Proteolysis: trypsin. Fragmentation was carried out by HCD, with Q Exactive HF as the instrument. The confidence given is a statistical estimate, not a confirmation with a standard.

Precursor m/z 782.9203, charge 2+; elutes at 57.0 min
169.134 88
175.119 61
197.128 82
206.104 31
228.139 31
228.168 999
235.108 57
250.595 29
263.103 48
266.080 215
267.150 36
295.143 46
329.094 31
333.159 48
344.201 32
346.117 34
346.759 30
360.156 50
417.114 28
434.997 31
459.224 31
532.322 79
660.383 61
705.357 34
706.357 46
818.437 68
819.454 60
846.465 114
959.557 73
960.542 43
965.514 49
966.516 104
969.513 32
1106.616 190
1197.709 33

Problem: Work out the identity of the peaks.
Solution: y1 +R at 175.119, y4 +PFL at 532.322, y5 +Q at 660.383, y6 +W at 846.465, y8 +FL at 1106.616, b2 +DF at 263.103, b3 +P at 360.156, b4 +V at 459.224, a2 at 235.108

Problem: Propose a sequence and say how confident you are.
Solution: DFPVFLWQPFLR
Match probability: 99%

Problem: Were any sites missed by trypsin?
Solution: None.

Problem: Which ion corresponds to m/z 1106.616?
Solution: Assignment for m/z 1106.616: y8, i.e. the last 8 residues (FLWQPFLR), charge 1+.

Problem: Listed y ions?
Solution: y1, y4, y5, y6 and y8.

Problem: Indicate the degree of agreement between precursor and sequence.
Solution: The error is +1.4 ppm, given a calculated m/z of 782.9192.